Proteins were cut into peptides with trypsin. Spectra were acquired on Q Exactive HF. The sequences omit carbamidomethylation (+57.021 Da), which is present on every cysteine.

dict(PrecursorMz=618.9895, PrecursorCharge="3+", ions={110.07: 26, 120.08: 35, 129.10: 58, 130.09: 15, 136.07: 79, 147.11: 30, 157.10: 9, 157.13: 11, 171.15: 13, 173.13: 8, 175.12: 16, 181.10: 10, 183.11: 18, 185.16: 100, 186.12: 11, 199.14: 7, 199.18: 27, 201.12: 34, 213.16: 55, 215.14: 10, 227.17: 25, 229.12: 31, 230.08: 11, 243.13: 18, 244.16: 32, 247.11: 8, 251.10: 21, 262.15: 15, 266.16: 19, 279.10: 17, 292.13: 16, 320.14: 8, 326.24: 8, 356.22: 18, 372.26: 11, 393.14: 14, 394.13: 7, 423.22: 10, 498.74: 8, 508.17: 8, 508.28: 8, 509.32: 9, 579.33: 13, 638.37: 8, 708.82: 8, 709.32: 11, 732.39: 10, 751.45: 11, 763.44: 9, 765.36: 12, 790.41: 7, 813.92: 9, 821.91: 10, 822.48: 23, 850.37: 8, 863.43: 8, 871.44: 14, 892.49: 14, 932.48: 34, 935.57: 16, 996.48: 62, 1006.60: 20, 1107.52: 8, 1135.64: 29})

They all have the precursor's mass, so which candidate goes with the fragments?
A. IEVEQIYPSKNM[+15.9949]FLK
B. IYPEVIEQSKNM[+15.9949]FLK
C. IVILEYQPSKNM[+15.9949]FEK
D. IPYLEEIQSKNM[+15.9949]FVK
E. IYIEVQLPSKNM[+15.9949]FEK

Best fit: C
Matched b and y ion counts: 3 for A, 2 for B, 11 for C, 2 for D and 6 for E.

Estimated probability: 0.90
Annotated peaks:
147.11	y1
423.22	y3
996.48	y8
498.74	y8²⁺
708.82	y11²⁺
765.36	y12²⁺
821.91	y13²⁺
871.44	y14²⁺
213.16	b2
326.24	b3
790.41	b13²⁺
129.10	y1-H2O
130.09	y1-NH3
932.48	y8-CH4SO
1107.52	y9-NH3
185.16	a2
356.22	int ILE
120.08	F immonium
136.07	Y immonium
709.32	y11²⁺ M+1